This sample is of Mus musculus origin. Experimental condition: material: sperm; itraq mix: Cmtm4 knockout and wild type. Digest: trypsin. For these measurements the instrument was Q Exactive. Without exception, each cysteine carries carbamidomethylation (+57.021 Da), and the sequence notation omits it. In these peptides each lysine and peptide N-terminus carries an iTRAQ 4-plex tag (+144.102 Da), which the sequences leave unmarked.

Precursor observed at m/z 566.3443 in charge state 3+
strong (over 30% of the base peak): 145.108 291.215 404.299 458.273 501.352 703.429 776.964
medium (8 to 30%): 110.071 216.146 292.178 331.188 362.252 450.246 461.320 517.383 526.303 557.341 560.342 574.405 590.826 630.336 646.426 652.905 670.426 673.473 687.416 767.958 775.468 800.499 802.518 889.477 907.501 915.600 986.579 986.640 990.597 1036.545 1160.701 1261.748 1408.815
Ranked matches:
- FTGLSKEELLK 99%
PTMs: only the fixed ones
Elemental formula: C70[13C]9H133N16[15N]3O21
Monoisotopic mass: 1696.0136 Da
Precursor error: -1.5 ppm
Matched intensity: 45%
Bond coverage: 8 of 10
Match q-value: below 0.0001
Protein: Amino acid transporter heavy chain SLC3A2 (Slc3a2, P10852)
Protein positions: 54-64
Organism: Mus musculus
Neutral mass: 1696.011 Da
Assigned peaks: y1 at 291.215, y10++ at 703.429, whole tag at 145.108, y2 at 404.299, y9++ at 652.905, y3 at 517.383, b8++ at 590.826, y4 at 646.426, y5 at 775.468, b1 at 292.178, parent-H2O+++ at 560.342, b3 at 450.246, b7++ at 526.303